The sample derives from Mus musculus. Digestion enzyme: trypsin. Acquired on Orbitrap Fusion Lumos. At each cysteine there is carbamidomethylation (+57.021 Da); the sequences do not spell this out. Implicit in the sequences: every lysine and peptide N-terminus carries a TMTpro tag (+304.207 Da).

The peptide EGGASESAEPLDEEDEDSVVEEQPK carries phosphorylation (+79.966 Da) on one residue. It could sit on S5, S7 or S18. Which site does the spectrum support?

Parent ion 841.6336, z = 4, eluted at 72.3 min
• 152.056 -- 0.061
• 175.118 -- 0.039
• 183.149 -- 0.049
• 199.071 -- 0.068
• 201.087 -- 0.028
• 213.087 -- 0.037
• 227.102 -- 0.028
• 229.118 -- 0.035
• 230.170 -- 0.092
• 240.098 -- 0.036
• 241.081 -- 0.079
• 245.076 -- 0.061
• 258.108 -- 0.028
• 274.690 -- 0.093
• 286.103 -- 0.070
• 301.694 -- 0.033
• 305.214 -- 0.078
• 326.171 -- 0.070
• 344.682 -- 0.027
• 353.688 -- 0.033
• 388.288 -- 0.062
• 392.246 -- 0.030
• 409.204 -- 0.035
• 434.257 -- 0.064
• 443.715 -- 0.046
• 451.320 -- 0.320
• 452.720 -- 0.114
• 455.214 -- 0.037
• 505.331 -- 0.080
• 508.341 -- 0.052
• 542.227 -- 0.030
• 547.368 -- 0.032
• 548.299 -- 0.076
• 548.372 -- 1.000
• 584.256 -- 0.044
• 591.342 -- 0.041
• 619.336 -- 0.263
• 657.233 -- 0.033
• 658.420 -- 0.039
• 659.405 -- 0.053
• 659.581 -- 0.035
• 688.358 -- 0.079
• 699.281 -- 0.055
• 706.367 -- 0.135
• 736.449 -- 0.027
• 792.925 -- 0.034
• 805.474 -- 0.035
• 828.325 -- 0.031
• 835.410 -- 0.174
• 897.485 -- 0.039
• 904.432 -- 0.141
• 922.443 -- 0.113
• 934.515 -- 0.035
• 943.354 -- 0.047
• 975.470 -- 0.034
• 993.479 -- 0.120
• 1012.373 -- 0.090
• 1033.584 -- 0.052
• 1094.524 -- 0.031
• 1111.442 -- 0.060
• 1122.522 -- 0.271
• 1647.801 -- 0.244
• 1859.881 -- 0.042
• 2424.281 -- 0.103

Placement on S18 fits b7+ at 922.443, b8+ at 993.479 and b9+ at 1122.522; placement on S7 does not. Putting the modification on S18 matches b5+ at 706.367, b6+ at 835.410 and b9+ at 1122.522; putting it on S5 does not. It is on S18, making the peptide EGGASESAEPLDEEDEDS(ph)VVEEQPK.

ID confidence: near certain
Fragment ions:
451.320 y1+
548.372 y2+
274.690 y2++
805.474 y4+
934.515 y5+
1033.584 y6+
434.257 b1+
548.299 b3+
619.336 b4+
706.367 b5+
835.410 b6+
922.443 b7+
993.479 b8+
1122.522 b9+
658.420 y3-H2O+
659.405 y3-NH3+
688.358 b5-H2O+
904.432 b7-H2O+
975.470 b8-H2O+
591.342 a4+
1094.524 a9+
201.087 internal AE
227.102 internal EP
229.118 internal LD
240.098 internal EQ-H2O
245.076 internal DE
258.108 internal EQ
326.171 internal PLD
455.214 internal EPLD
584.256 internal PLDEE
699.281 internal PLDEED
305.214 tag ion